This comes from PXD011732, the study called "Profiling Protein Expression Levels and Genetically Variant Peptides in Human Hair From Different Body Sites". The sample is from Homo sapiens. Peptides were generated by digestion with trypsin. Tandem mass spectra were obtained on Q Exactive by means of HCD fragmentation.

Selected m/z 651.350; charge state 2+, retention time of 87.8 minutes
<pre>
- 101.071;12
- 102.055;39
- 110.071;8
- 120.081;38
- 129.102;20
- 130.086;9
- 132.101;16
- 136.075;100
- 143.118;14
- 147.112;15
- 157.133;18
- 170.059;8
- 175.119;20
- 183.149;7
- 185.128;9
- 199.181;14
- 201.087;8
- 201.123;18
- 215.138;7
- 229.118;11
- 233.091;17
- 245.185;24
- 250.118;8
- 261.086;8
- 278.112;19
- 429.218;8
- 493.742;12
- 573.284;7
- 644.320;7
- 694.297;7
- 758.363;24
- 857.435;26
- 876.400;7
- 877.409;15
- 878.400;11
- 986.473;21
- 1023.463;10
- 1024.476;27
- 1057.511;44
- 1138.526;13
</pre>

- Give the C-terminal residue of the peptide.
  L/I, that is, leucine or isoleucine.

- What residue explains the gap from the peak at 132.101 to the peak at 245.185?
  Delta = 113.084; match: leucine or isoleucine (L/I) (residue mass 113.084).

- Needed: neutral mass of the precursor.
  First m/z − 1.00728, then × 2: 1300.685 Da.

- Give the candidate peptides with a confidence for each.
  KSDLEANVEALI - confident

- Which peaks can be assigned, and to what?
  132.101 y1, 245.185 y2, 573.284 b5, 644.320 b6, 758.363 b7, 857.435 b8, 429.218 b8(2+), 986.473 b9, 493.742 b9(2+), 1057.511 b10, 102.055 imm E

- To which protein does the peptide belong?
  Keratin, type II cuticular Hb3 (KRT83, P78385), residues 227 to 238; number of other genes with the same peptide: 2.

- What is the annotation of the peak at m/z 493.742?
  Identity of m/z 493.742: b9(2+) - the first 9 residues (KSDLEANVE), charge 2+.

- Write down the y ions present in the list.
  y1 and y2.

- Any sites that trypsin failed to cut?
  1, located after K1.